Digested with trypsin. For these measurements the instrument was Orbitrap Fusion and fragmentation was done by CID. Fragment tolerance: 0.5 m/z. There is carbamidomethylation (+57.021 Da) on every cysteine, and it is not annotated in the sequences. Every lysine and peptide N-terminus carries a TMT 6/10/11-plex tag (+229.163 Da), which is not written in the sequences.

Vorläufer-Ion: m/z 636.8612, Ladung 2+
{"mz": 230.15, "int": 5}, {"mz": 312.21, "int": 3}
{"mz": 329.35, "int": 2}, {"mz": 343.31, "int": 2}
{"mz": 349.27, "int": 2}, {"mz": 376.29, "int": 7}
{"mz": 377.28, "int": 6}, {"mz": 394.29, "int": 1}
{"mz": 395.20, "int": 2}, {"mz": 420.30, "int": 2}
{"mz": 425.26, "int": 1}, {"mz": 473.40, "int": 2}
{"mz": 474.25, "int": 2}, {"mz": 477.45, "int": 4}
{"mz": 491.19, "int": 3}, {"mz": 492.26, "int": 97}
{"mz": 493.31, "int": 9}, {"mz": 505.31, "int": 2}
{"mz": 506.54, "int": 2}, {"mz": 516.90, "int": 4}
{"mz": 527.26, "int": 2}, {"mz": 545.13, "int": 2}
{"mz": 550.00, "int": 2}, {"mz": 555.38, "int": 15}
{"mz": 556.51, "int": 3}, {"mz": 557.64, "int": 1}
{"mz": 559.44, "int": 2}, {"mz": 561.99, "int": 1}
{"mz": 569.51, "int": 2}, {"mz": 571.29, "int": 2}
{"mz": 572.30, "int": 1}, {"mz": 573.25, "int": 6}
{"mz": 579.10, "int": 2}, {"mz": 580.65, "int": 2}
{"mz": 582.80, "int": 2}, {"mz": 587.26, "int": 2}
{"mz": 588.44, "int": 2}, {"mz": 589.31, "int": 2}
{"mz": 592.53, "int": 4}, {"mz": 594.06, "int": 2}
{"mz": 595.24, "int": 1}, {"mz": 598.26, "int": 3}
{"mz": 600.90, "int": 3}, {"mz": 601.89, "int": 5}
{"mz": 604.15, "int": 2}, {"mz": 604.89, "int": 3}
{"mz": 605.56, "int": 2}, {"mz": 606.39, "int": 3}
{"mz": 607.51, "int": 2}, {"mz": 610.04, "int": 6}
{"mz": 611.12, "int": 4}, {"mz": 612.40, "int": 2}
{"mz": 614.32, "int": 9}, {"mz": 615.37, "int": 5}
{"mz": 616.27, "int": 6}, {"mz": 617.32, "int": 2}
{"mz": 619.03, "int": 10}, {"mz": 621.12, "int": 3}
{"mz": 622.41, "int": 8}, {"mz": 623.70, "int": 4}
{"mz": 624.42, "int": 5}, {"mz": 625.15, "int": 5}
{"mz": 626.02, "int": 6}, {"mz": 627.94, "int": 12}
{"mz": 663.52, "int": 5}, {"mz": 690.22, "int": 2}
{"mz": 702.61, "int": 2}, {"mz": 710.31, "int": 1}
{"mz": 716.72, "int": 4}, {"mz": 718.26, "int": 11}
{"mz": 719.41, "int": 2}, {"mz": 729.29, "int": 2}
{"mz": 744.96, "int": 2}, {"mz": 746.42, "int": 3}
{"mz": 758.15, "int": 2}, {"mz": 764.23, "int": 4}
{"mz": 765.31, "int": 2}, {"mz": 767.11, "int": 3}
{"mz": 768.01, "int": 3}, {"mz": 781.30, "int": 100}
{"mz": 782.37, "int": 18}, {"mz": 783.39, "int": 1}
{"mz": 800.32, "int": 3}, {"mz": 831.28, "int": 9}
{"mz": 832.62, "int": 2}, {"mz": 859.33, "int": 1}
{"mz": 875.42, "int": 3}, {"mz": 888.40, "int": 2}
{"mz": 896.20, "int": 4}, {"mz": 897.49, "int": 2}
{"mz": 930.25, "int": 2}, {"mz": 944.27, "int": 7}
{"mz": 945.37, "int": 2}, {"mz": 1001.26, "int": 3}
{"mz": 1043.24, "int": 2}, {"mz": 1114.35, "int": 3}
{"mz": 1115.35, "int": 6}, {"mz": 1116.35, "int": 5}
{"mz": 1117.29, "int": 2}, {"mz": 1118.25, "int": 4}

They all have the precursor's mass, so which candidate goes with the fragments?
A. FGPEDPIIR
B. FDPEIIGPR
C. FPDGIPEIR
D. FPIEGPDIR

FDPEIIGPR, option B. b and y ions with a match: 3 for A, 11 for B, 4 for C and 7 for D.

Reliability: 0.99
Explained peaks: 492.26 [b2]; 493.31 [b2 13C]; 555.38 [y5]; 556.51 [y5 13C]; 627.94 [precursor-H2O^2+]; 718.26 [b4]; 719.41 [b4 13C]; 781.30 [y7]; 782.37 [y7 13C]; 831.28 [b5]